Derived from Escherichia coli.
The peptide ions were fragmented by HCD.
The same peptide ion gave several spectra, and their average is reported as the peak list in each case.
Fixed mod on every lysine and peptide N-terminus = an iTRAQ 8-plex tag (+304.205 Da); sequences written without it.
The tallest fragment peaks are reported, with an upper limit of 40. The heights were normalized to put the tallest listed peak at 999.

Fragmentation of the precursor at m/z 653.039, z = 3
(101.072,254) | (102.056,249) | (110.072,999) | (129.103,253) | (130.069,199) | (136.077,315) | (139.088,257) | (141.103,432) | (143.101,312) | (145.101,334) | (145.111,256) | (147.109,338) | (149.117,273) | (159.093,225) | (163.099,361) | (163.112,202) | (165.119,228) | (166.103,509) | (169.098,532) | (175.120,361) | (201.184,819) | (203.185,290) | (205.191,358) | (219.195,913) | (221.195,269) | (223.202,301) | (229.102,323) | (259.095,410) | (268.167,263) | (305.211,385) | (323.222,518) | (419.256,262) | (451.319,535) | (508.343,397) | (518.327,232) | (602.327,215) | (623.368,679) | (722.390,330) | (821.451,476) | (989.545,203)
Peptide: NVM(ox)GVPAVFVN(deam)GK - near certain
PTMs: oxidation on M3 and deamidation on N11; Theoretical neutral mass: 1956.0964 Da; Backbone bonds with an ion: 8 of 12; Species: Escherichia coli
Ions assigned:
int VPA	268.167
tag ion	305.211
b1	419.256
y1	451.319
y2	508.343
b2	518.327
y3	623.368
b4	722.390
b5	821.451
b7	989.545